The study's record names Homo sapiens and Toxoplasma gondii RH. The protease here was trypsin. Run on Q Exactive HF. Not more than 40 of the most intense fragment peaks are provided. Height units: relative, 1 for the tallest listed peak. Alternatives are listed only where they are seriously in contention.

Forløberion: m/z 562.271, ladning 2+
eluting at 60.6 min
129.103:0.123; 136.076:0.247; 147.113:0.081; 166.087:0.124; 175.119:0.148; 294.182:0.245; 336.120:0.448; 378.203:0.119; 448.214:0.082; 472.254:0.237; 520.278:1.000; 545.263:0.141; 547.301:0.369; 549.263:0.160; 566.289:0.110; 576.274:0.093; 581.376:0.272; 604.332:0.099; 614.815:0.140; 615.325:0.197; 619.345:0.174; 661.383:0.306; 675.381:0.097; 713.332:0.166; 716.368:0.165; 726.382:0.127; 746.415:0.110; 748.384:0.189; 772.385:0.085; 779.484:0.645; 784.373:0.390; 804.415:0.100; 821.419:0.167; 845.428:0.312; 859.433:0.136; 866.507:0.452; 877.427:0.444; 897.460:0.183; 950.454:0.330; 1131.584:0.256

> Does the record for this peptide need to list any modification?
Yes; oxidation on M2.

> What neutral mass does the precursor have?
It is 1122.527 Da, since (m/z − 1.00728) × 2 gives that value.

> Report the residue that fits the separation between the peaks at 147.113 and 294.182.
A difference of 147.069 is observed; it matches phenylalanine (F), residue mass 147.068.

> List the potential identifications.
{"VM(ox)EEVPEFK": 0.99}

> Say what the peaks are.
147.113 y1, 294.182 y2, 520.278 y4, 619.345 y5, 748.384 y6, 877.427 y7, 129.103 y1-H2O